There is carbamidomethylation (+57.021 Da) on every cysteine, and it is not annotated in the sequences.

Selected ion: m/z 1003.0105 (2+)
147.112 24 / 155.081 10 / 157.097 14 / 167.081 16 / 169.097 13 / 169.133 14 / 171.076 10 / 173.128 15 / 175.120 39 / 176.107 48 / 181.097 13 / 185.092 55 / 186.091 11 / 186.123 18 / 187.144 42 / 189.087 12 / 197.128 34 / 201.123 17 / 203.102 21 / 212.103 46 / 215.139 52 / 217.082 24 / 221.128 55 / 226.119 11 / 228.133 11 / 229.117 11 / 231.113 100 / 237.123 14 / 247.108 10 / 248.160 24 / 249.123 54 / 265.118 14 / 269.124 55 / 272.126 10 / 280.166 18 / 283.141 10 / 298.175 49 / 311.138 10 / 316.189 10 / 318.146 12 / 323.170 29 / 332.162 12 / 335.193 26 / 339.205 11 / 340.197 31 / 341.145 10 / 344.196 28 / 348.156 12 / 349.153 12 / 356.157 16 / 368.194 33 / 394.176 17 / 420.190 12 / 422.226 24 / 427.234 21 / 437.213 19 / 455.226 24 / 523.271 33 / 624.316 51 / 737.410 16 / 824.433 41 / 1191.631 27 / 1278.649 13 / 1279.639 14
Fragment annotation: y1+ = 147.112, y2+ = 248.160, y3+ = 335.193, y4+ = 422.226, y5+ = 523.271, y6+ = 624.316, y7+ = 737.410, y8+ = 824.433, y12+ = 1191.631, y13+ = 1278.649, b2+ = 249.123, b2-H2O+ = 231.113, b3-H2O+ = 344.196, a2+ = 221.128, internal-PNG = 269.124, internal-TLT-H2O = 298.175, internal-TLT = 316.189, internal-YSP = 348.156, internal-SPNG = 356.157, internal-PNGV = 368.194, internal-PNGVS = 455.226
ID: FTLTTYSPNGVSITTSSTK - 99%
Modified residues: none
Elemental formula: C88H141N21O32
Bonds covered: 11 of 18
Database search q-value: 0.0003

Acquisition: Cleaved with trypsin. Fragmentation was done with HCD.